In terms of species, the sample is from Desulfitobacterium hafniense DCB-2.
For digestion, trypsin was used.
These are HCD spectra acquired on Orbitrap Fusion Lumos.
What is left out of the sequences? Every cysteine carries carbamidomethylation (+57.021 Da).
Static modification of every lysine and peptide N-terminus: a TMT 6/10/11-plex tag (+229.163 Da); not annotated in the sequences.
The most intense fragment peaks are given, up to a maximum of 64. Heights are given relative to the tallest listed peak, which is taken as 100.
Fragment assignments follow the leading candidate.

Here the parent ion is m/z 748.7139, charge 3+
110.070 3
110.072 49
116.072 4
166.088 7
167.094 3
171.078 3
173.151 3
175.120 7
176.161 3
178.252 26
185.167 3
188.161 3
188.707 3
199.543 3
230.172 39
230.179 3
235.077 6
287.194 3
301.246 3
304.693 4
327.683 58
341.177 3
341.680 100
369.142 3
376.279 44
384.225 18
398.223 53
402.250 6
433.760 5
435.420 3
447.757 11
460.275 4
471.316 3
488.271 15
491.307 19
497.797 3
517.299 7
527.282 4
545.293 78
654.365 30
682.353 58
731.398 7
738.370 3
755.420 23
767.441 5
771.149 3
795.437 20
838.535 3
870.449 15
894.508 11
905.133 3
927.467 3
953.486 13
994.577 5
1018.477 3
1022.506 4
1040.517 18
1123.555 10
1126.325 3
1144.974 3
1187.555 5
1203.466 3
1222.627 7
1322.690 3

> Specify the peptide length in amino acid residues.
The peptide is 16 residues long.

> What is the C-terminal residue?
Lysine, K.

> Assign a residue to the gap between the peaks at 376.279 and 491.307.
The spacing comes out at 115.028. That corresponds to aspartate (D), residue mass 115.027.

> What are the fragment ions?
y1 +K 376.279
y2 +D 491.307
y4 +TY 755.420
y5 +D 870.449
b3 +NGS 488.271
b4 +G 545.293
b5 +H 682.353
b5^2 341.680
b6 +L 795.437
b6^2 398.223
b7 +V 894.508
b7^2 447.757
y6-CH4SO 953.486
y7-CH4SO 1040.517
y8-CH4SO 1187.555
b4-H2O 527.282
a3 460.275
a4 517.299
a6 767.441
internal M[Oxidation]S 235.077
imm. H 110.072
tag ion 230.172

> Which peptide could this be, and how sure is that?
NGSGHLVVM[Oxidation]SM[Oxidation]DTYDK, 0.99

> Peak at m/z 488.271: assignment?
The ion at m/z 488.271 is b3, corresponding to the first 3 residues (NGS), charge 1+.

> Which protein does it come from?
Prevent-host-death family protein (Dhaf_4491, B8FWJ4), residues 32 to 47.